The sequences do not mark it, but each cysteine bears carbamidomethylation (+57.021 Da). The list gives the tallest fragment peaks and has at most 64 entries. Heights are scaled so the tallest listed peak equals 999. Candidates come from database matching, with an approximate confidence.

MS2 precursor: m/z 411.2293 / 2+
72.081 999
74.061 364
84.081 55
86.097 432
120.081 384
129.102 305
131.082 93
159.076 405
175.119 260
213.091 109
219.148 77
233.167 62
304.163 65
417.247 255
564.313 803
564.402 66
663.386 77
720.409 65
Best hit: TGVFLER (confidence 99%)
Modifications: none
Calculated mass: 820.4443 Da
Precursor error: -0.3 ppm
Share of listed intensity explained: 86%
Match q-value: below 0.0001
Protein match: Leucine--tRNA ligase (leuS, A0A4Y4B777)
Observed mass: 820.444 Da
Order taken from the database: none
Matched peaks:
72.081 999 V immonium
74.061 364 a1
84.081 55 ?
86.097 432 L/I immonium
120.081 384 F immonium
129.102 305 ?
131.082 93 a2
159.076 405 b2
175.119 260 y1
213.091 109 ?
219.148 77 ?
233.167 62 ?
304.163 65 y2
417.247 255 y3
564.313 803 y4
564.402 66 ?
663.386 77 y5
720.409 65 y6

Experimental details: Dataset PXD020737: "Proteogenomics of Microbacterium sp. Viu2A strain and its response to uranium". Species: Microbacterium sp. Digestion protease: trypsin. Tandem mass spectra were obtained on Q Exactive HF.